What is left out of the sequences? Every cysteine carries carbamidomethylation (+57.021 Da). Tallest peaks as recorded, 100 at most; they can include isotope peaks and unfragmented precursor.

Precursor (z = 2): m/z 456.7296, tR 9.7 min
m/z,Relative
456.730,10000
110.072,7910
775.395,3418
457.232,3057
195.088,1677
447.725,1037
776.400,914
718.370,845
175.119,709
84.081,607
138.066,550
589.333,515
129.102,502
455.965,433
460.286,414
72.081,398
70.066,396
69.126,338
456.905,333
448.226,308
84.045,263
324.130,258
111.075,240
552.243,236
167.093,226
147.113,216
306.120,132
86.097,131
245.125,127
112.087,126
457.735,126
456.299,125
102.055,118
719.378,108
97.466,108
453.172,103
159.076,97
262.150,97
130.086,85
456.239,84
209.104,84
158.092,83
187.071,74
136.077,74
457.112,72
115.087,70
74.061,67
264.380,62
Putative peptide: unassigned

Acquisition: Source species: Methylocystis hydrogenophila. Conditions of this sample: strain: SC2; material: cells. Protease for the digest: trypsin. Instrument = Q Exactive.